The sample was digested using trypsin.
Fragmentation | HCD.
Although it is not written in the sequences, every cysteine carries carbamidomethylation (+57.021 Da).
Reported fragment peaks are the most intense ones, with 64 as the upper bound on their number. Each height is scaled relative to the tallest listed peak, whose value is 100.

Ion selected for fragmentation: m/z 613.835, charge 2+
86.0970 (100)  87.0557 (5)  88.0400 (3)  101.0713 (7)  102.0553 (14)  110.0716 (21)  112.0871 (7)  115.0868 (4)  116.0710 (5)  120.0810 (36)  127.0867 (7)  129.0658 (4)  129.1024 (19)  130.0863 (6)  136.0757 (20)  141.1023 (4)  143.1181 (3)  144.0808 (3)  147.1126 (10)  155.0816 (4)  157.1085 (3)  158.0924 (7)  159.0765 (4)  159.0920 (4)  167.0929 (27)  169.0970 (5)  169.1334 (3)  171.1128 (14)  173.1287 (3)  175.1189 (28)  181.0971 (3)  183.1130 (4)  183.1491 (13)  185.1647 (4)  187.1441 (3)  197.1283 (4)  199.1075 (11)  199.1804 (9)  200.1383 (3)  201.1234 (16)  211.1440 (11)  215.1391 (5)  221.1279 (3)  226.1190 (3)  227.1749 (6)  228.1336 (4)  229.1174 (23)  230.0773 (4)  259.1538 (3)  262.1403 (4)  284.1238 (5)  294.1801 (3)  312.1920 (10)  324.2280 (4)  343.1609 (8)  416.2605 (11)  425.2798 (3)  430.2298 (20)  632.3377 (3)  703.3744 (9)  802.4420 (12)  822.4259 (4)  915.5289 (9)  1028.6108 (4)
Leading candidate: VEIINDLPADK
ID confidence: fairly high, 90%
Alternative assignments: none close
PTMs: none
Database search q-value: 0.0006
Neutral mass: 1225.655 Da
Order not shown by the fragments: V1-E2, I3-L7, P8-A9
Marked peaks:
86.0970 (100)[immonium L/I]  87.0557 (5)[immonium N]  88.0400 (3)[immonium D]  101.0713 (7)[?]  102.0553 (14)[immonium E]  110.0716 (21)[?]  112.0871 (7)[?]  115.0868 (4)[?]  116.0710 (5)[?]  120.0810 (36)[?]  127.0867 (7)[?]  129.0658 (4)[?]  129.1024 (19)[y1-H2O]  130.0863 (6)[y1-NH3]  136.0757 (20)[?]  141.1023 (4)[?]  143.1181 (3)[?]  144.0808 (3)[?]  147.1126 (10)[y1]  155.0816 (4)[?]  157.1085 (3)[?]  158.0924 (7)[?]  159.0765 (4)[?]  159.0920 (4)[?]  167.0929 (27)[?]  169.0970 (5)[?]  169.1334 (3)[?]  171.1128 (14)[?]  173.1287 (3)[?]  175.1189 (28)[?]  181.0971 (3)[?]  183.1130 (4)[?]  183.1491 (13)[?]  185.1647 (4)[?]  187.1441 (3)[?]  197.1283 (4)[?]  199.1075 (11)[?]  199.1804 (9)[?]  200.1383 (3)[?]  201.1234 (16)[a2]  211.1440 (11)[?]  215.1391 (5)[?]  221.1279 (3)[?]  226.1190 (3)[?]  227.1749 (6)[?]  228.1336 (4)[?]  229.1174 (23)[b2]  230.0773 (4)[?]  259.1538 (3)[?]  262.1403 (4)[y2]  284.1238 (5)[int PAD]  294.1801 (3)[?]  312.1920 (10)[?]  324.2280 (4)[?]  343.1609 (8)[int IND]  416.2605 (11)[?]  425.2798 (3)[?]  430.2298 (20)[y4]  632.3377 (3)[?]  703.3744 (9)[?]  802.4420 (12)[?]  822.4259 (4)[?]  915.5289 (9)[?]  1028.6108 (4)[?]